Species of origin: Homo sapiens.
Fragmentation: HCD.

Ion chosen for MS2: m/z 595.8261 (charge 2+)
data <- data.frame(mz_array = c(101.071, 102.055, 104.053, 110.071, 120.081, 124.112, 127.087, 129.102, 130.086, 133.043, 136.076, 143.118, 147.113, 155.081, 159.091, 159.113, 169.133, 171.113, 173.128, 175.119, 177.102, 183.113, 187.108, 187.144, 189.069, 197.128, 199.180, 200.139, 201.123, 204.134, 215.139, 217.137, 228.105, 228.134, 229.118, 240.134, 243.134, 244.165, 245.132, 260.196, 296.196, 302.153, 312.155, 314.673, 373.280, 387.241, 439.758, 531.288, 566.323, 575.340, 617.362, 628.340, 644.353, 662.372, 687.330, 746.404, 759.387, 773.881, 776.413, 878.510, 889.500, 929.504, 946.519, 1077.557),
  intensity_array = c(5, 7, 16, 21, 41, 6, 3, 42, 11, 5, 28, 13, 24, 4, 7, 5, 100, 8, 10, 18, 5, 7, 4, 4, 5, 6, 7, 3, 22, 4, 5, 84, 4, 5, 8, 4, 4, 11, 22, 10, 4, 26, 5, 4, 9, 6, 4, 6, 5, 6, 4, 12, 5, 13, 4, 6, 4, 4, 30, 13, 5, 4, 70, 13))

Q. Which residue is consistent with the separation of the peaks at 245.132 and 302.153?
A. It works out to 57.021, which fits glycine (G) (residue mass 57.021).

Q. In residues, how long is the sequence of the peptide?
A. Its length is 11 residues.

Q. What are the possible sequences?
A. LMGLNSSDLLK
How sure: 0.99

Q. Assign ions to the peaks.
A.
mz,ion
147.113,y1 +K
260.196,y2 +L
373.280,y3 +L
575.340,y5 +SD
662.372,y6 +S
776.413,y7 +N
889.500,y8 +L
946.519,y9 +G
1077.557,y10 +M
245.132,b2 +LM
302.153,b3 +G
129.102,y1-H2O
130.086,y1-NH3
759.387,y7-NH3
217.137,a2
143.118,internal-GL-CO
171.113,internal-GL
189.069,internal-MG
200.139,internal-LN-CO
201.123,internal-DL-CO
228.134,internal-LN
229.118,internal-DL
104.053,imm M

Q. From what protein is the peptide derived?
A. Myosin-3 (MYH3, P11055), residues 388 to 398.

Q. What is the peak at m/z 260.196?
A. m/z 260.196 = y2; the last 2 residues (LK), charge 1+.

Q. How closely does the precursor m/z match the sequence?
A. The computed m/z is 595.8261; the error is therefore 0.0 ppm.

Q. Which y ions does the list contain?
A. y1, y2, y3, y5, y6, y7, y8, y9 and y10.